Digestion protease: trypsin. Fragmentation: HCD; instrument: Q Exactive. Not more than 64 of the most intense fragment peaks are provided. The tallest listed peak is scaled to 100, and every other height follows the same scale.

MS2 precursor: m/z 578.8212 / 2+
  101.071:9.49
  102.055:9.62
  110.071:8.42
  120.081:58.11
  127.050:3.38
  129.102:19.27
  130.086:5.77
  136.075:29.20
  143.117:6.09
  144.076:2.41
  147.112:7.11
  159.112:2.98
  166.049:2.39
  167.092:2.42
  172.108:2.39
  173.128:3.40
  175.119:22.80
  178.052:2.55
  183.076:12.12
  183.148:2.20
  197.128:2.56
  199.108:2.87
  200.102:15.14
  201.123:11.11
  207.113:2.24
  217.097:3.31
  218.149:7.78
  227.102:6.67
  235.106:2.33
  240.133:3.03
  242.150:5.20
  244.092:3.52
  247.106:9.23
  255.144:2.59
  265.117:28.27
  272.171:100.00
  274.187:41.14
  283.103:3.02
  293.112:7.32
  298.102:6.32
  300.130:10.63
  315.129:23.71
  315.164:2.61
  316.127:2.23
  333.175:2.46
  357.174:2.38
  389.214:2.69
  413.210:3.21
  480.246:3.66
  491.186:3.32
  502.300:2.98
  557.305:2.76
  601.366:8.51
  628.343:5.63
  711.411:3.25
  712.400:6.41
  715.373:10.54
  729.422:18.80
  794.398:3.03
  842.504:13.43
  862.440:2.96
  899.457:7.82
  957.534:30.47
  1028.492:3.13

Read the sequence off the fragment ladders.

The neutral mass of the precursor (m/z 578.8212, 2+) is 1155.628 Da.

y series read C-terminus first; origin at water plus a proton (19.018):
y1 175.119: +156.101 = R
y2 274.187: +99.068 = V
y3 389.214: +115.027 = D
y4 502.300: +113.086 = L/I
y5 601.366: +99.066 = V
y6 729.422: +128.056 = Q
y7 842.504: +113.082 = L/I
y8 957.534: +115.030 = D
Step from the final y ion to the whole peptide (MH+): 199.10 = a mass that would fit A + Q

The b-ion series, read from the N-terminus, with a start of 1.007 (one proton):
b2 200.102: +199.095 = a mass that would fit A + Q
b3 315.129: +115.027 = D

Partial sequence: (199.095 Da)DLQVLDVR. Leu and Ile weigh the same, so both are written L.

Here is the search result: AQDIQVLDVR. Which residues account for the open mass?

Gap 199.095 -> AQ (199.096)
Calculated mass 1155.625 Da; observed 1155.628 Da.

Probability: 99%
Ions assigned: 101.071 (imm(Q)); 172.108 (a(2)); 175.119 (y(1)); 183.076 (b(2)-NH3); 200.102 (b(2)); 274.187 (y(2)); 298.102 (b(3)-NH3); 315.129 (b(3)); 357.174 (int. QDI); 389.214 (y(3)); 502.300 (y(4)); 601.366 (y(5)); 711.411 (y(6)-H2O); 712.400 (y(6)-NH3); 729.422 (y(6)); 842.504 (y(7)); 957.534 (y(8))